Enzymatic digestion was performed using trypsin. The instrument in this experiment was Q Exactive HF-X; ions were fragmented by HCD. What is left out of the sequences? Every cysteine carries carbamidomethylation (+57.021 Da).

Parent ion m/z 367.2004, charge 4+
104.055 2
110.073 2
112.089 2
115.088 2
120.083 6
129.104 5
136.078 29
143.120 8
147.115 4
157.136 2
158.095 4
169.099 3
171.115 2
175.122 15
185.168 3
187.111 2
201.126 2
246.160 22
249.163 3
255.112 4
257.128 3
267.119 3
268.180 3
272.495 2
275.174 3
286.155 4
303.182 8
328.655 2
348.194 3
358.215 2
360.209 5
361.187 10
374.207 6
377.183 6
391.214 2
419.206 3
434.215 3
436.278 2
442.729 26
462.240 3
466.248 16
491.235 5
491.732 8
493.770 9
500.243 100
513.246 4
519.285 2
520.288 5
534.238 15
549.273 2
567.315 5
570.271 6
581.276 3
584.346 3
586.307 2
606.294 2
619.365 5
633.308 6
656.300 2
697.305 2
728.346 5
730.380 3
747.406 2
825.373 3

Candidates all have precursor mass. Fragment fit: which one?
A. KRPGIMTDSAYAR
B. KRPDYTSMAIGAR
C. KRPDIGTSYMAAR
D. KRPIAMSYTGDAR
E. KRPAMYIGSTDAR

Select E (KRPAMYIGSTDAR). Ion matches (b and y): 2 for A, 3 for B, 2 for C, 3 for D and 8 for E.

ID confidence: very strong, 99%
Annotated peaks: 104.06 is Imm-M | 112.09 is Imm-R-NH3 | 136.08 is Imm-Y | 158.10 is y1-NH3 | 175.12 is y1 | 246.16 is y2 | 268.18 is b2-NH3 | 361.19 is y3 | 374.21 is b6^2 | 436.28 is b4-NH3 | 462.24 is y4 | 493.77 is b9-H2O^2 | 549.27 is y5 | 567.32 is b5-NH3 | 584.35 is b5 | 606.29 is y6 | 730.38 is b6-NH3 | 747.41 is b6